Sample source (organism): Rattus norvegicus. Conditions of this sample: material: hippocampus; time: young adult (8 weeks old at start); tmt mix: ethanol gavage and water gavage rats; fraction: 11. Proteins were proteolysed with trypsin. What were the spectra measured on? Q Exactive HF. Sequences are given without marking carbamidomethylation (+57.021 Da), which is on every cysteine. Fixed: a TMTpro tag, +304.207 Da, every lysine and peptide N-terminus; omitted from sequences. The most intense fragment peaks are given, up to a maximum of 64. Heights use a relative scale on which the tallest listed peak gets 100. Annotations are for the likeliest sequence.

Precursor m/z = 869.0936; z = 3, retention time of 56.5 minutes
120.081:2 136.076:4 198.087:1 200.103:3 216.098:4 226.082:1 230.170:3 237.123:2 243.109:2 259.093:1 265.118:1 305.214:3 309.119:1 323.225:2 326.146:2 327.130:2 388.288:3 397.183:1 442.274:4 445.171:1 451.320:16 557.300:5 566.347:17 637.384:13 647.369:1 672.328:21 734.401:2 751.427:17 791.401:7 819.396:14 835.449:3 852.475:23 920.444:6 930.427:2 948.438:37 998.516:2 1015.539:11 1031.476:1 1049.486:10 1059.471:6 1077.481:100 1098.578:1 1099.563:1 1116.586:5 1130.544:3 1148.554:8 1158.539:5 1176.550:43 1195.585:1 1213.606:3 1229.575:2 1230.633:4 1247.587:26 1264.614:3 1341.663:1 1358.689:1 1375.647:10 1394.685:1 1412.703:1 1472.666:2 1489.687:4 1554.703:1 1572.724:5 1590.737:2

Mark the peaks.
120.081 -> imm(F), 136.076 -> imm(Y), 198.087 -> internal NT-H2O, 200.103 -> internal AQ, 216.098 -> internal NT, 237.123 -> internal TY-CO, 243.109 -> internal QN, 259.093 -> internal EE, 265.118 -> internal TY, 305.214 -> intact tag, 442.274 -> b1, 451.320 -> y1, 557.300 -> b2, 566.347 -> y2, 637.384 -> y3, 672.328 -> b3, 734.401 -> y4-NH3, 751.427 -> y4, 791.401 -> a4, 819.396 -> b4, 835.449 -> y5-NH3, 852.475 -> y5, 920.444 -> a5, 930.427 -> b5-H2O, 948.438 -> b5, 998.516 -> y6-NH3, 1015.539 -> y6, 1049.486 -> a6, 1059.471 -> b6-H2O, 1077.481 -> b6, 1098.578 -> y7-H2O, 1099.563 -> y7-NH3, 1116.586 -> y7, 1148.554 -> a7, 1158.539 -> b7-H2O, 1176.550 -> b7, 1213.606 -> y8-NH3, 1229.575 -> b8-H2O, 1230.633 -> y8, 1247.587 -> b8, 1341.663 -> y9-NH3, 1358.689 -> y9, 1375.647 -> b9, 1412.703 -> y10-NH3, 1472.666 -> b10-NH3, 1489.687 -> b10, 1572.724 -> b11-H2O, 1590.737 -> b11

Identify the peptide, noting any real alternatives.
* HDDFEEVAQNTYTNADK (very high, 99%)